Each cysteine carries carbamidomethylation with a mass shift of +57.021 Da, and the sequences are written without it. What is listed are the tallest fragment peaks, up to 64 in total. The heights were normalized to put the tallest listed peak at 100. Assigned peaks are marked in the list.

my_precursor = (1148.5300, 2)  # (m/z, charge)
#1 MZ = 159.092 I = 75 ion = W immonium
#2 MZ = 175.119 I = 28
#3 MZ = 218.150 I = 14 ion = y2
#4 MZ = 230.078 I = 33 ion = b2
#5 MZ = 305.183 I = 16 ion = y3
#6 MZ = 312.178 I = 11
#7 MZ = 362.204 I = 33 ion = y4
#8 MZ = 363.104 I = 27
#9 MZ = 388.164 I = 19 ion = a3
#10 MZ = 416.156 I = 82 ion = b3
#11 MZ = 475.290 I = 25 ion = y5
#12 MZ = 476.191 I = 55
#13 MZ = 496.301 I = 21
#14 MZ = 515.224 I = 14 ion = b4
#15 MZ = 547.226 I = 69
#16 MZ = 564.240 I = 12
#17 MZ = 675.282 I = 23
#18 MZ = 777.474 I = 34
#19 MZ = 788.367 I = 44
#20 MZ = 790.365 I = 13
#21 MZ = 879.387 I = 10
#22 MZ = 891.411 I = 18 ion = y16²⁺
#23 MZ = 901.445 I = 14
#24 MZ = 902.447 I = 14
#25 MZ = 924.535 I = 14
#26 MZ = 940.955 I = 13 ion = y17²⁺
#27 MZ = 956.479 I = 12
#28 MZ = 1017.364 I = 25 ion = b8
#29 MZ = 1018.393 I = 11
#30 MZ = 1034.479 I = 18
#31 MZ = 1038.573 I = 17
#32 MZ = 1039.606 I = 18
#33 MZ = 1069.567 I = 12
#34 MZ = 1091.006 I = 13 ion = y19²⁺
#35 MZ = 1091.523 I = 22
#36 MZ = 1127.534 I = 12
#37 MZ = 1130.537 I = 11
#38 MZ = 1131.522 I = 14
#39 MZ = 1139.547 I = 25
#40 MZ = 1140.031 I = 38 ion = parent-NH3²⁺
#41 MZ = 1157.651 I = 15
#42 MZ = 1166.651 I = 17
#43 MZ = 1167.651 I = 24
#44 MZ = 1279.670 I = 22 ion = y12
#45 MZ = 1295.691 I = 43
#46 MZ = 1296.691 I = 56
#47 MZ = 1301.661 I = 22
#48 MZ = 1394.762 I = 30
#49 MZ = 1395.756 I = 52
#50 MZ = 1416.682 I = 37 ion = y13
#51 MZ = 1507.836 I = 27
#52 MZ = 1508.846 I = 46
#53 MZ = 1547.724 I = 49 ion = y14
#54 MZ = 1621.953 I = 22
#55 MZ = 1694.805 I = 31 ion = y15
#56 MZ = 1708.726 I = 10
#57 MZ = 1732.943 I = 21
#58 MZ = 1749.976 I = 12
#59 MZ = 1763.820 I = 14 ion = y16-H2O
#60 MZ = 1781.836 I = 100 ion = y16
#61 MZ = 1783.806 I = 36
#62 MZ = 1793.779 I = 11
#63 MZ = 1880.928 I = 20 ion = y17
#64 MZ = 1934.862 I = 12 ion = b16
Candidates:
- DNWVSFMDTMLQMSILGSAK with a sodium ion in place of a proton (+21.982 Da) (unlocalised), 90%
Protein: Fatty acid synthase (FASN, P49327)
Residues: 1024-1043
Organism: Homo sapiens

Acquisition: Sample from Homo sapiens. Experimental condition: material: anti-Flag immunoprecipitate from whole-cell lysate; extract: Flag affinity pull-down, SDS-PAGE gel bands. The proteins were cleaved with trypsin. Instrument: Q Exactive HF, HCD.